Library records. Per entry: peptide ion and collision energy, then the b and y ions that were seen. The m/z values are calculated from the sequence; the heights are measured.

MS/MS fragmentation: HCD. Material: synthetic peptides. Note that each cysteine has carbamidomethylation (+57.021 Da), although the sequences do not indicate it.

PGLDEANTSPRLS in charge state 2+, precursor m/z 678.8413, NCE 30
(155.081, 829) b2|(219.134, 20) y2
(268.166, 430) b3|(375.235, 40) y3
(383.193, 999) b4|(472.288, 569) y4
(512.235, 310) b5|(559.320, 549) y5
(569.778, 240) b11^2|(583.272, 200) b6
(601.804, 20) y11^2|(626.320, 190) b12^2
(660.367, 529) y6|(697.315, 100) b7
(774.410, 769) y7|(798.363, 50) b8
(845.448, 859) y8|(885.395, 70) b9
(974.490, 639) y9|(1089.517, 719) y10
(1202.601, 230) y11|(1259.623, 490) y12

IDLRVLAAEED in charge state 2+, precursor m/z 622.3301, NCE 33
(134.045, 354) y1|(229.118, 86) b2
(263.087, 247) y2|(355.732, 21) b6^2
(391.250, 43) b7^2|(392.130, 54) y3
(426.769, 32) b8^2|(463.167, 32) y4
(498.303, 97) b4|(534.204, 21) y5
(597.372, 118) b5|(710.456, 344) b6
(781.493, 494) b7|(852.530, 730) b8
(902.458, 21) y8|(981.573, 999) b9
(1015.542, 75) y9|(1110.615, 64) b10
(1130.569, 54) y10

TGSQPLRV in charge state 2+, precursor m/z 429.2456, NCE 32
(159.076, 200) b2|(242.666, 40) y4^2
(246.108, 50) b3|(274.187, 50) y2
(350.211, 20) y6^2|(387.271, 30) y3
(484.324, 999) y4|(612.383, 110) y5
(699.415, 200) y6|(756.436, 170) y7

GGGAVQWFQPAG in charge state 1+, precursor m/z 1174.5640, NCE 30
(147.076, 240) y2|(243.109, 519) b4
(244.129, 659) y3|(342.177, 779) b5
(372.188, 360) y4|(470.236, 539) b6
(656.315, 999) b7|(705.336, 110) y6
(803.383, 959) b8|(931.442, 539) b9

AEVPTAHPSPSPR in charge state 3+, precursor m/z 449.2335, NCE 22
(201.087, 290) b2|(300.155, 80) b3
(320.674, 10) y6^2|(389.204, 10) y7^2
(475.246, 20) y9^2|(523.773, 999) y10^2
(573.307, 360) y11^2|(637.828, 20) y12^2
(640.341, 60) y6

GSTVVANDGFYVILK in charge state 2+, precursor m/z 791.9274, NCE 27
(147.113, 70) y1|(246.108, 140) b3
(260.197, 130) y2|(345.177, 350) b4
(373.281, 150) y3|(444.245, 110) b5
(472.349, 80) y4|(515.282, 40) b6
(619.843, 30) y11^2|(635.413, 80) y5
(669.377, 20) y12^2|(719.901, 20) y13^2
(744.352, 10) b8|(782.481, 30) y6
(839.503, 200) y7|(954.529, 180) y8
(1068.572, 460) y9|(1139.609, 999) y10
(1238.678, 699) y11|(1337.746, 50) y12